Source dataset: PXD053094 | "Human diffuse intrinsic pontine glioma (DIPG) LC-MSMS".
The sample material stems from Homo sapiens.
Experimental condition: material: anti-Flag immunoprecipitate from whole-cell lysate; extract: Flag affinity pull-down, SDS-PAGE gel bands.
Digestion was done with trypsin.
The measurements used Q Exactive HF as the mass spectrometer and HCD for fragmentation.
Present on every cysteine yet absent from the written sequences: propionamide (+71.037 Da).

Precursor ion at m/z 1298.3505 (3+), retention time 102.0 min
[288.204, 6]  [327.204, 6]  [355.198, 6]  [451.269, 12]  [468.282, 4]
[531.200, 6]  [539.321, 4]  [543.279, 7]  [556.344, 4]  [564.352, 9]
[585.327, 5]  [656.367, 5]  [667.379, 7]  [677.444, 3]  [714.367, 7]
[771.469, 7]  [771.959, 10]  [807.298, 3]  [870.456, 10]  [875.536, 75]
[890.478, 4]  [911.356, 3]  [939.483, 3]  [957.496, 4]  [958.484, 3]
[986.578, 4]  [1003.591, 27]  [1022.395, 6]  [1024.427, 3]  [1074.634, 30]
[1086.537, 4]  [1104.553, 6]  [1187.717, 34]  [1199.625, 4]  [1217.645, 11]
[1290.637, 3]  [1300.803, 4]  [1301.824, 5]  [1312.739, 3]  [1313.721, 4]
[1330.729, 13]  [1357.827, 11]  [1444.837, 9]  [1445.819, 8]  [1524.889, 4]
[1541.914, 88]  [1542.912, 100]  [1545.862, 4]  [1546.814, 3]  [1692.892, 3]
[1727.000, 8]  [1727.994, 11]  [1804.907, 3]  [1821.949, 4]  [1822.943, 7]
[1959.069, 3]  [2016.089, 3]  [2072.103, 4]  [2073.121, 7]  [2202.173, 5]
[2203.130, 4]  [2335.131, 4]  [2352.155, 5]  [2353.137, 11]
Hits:
1. DVLKEEGVSFLINTFEGGGCGQPSGILAQPTLLYLR (almost certain)
Precursor error: +5.5 ppm
Explained intensity: 81%
Bonds covered: 21 of 35
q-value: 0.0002
Organism: Homo sapiens
Order taken from the database: D1-E5, G7-V8, N13-F15, G17-C20, G21-Q22, P23-S24, P30-T31, L35-R36
Interpreted peaks: [(1542.912, "y14 iso1"), (1541.914, "y14"), (875.536, "y7"), (1187.717, "y10"), (1074.634, "y9"), (1003.591, "y8"), (1330.729, "b12"), (451.269, "y3"), (1357.827, "y12"), (1217.645, "b11"), (1727.994, "y16 iso1"), (870.456, "b8"), (564.352, "y4"), (1727.000, "y16"), (2073.121, "y20 iso1"), (771.469, "y14(2+)"), (714.367, "b6"), (1822.943, "b16 iso1"), (1104.553, "b10"), (355.198, "int(PSGI)"), (288.204, "y2"), (2352.155, "b22"), (585.327, "b5"), (2072.103, "y20"), (1524.889, "y14-NH3"), (1300.803, "y11"), (957.496, "b9"), (1821.949, "b16"), (468.282, "int(PSGIL)"), (986.578, "y8-NH3"), (1086.537, "b10-H2O"), (539.321, "int(PSGILA)"), (1313.721, "b12-NH3"), (1199.625, "b11-H2O"), (677.444, "y5"), (939.483, "b9-H2O"), (1692.892, "b15"), (1804.907, "b16-NH3")]